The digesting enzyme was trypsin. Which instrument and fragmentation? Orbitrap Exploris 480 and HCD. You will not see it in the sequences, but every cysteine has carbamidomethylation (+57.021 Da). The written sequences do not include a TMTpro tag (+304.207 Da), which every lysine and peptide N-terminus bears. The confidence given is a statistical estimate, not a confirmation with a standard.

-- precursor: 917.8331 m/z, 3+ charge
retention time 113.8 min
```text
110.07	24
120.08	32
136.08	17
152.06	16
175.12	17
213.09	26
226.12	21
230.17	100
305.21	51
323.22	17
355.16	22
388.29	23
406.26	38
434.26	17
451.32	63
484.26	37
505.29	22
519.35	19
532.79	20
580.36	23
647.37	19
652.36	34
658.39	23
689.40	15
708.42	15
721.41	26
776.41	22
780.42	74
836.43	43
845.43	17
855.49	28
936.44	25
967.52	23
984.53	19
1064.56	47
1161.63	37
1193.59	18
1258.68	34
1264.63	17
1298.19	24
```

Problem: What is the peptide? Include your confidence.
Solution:
1. TLSDDLDEAAKEFQEK, 99%

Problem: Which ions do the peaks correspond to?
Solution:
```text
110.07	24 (none)
120.08	32 (imm(F))
136.08	17 (none)
152.06	16 (none)
175.12	17 (none)
213.09	26 (none)
226.12	21 (none)
230.17	100 (none)
305.21	51 (whole tag)
323.22	17 (none)
355.16	22 (none)
388.29	23 (none)
406.26	38 (b_1)
434.26	17 (none)
451.32	63 (y_1)
484.26	37 (none)
505.29	22 (none)
519.35	19 (b_2)
532.79	20 (none)
580.36	23 (y_2)
647.37	19 (none)
652.36	34 (none)
658.39	23 (none)
689.40	15 (none)
708.42	15 (y_3)
721.41	26 (b_4)
776.41	22 (none)
780.42	74 (none)
836.43	43 (b_5)
845.43	17 (none)
855.49	28 (y_4)
936.44	25 (none)
967.52	23 (none)
984.53	19 (y_5)
1064.56	47 (none)
1161.63	37 (none)
1193.59	18 (b_8)
1258.68	34 (none)
1264.63	17 (b_9)
1298.19	24 (none)
```

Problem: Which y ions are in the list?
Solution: y1, y2, y3, y4 and y5.

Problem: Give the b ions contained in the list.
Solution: b1, b2, b4, b5, b8 and b9.

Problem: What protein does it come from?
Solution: RNA cytidine acetyltransferase (NAT10, Q9H0A0), residues 932 to 947.